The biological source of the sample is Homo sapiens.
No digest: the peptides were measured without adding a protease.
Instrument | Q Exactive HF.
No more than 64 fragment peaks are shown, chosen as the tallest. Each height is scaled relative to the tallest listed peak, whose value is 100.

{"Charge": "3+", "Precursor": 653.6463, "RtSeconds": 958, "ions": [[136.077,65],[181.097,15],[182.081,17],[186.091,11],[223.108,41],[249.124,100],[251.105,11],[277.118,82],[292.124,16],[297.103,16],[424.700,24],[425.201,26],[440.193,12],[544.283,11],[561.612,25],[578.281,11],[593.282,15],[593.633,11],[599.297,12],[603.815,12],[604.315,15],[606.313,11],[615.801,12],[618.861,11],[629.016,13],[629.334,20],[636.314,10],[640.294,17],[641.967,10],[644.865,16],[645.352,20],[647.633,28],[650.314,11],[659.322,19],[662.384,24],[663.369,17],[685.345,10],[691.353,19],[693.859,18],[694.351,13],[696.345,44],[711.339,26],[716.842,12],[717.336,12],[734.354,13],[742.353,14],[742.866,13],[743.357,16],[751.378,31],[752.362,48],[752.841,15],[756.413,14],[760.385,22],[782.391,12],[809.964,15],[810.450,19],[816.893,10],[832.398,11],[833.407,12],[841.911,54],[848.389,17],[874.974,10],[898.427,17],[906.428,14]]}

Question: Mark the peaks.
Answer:
- imm. Y, 136.08
- y1, 182.08
- a2, 249.12
- b2, 277.12
- y2, 297.10
- y7++, 424.70
- y3, 425.20
- y14+++, 561.61
- b10-H2O++, 615.80
- y5, 640.29
- precursor-H2O+++, 647.63
- y11-NH3++, 659.32
- y12++, 696.35
- y6, 711.34
- y13-H2O++, 751.38
- y13++, 760.39
- y14-NH3++, 833.41
- y14++, 841.91
- y7, 848.39
- y15++, 906.43

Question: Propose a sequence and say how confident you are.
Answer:
#1 FEYQGKTEKHASQKDY - 99%